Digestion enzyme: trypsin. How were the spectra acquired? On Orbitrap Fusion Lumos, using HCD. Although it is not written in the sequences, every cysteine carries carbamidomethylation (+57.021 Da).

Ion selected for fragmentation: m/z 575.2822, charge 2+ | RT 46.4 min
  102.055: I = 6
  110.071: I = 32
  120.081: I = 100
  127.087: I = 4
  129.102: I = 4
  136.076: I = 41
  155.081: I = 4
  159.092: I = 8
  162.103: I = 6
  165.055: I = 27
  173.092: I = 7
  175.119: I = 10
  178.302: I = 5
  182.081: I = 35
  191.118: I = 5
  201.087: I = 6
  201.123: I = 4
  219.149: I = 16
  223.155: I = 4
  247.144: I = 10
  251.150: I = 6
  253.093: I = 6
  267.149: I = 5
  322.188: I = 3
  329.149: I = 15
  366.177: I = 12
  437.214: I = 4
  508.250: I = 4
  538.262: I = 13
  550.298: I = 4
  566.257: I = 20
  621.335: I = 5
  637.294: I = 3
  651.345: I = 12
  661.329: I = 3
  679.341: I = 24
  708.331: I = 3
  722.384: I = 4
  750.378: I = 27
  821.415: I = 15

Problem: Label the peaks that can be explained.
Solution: {"y1 +Y": 182.081, "y2 +F": 329.149, "b2 +AE": 201.087, "b5 +LDH": 566.257, "b6 +L": 679.341, "b7 +A": 750.378, "b8 +A": 821.415, "b6-H2O": 661.329, "a2": 173.092, "a5": 538.262, "a6": 651.345, "a7": 722.384, "int(HL-CO)": 223.155, "int(HL)": 251.150, "int(DH)": 253.093, "int(HLA)": 322.188, "int(LDH)": 366.177, "int(DHLA)": 437.214, "imm. E": 102.055, "imm. H": 110.071, "imm. F": 120.081, "imm. Y": 136.076}

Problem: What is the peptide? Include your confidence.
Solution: AELDHLAAFY
Conf.: 0.99

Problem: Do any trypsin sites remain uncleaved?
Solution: No missed sites.

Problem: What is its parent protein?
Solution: Xylose isomerase (O3P69_002991, A0AAW0UMC4), residues 327 to 336.

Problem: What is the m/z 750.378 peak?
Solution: You are looking at b7 at m/z 750.378, which corresponds to the first 7 residues (AELDHLA), charge 1+.

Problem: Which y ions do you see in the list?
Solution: y1 and y2.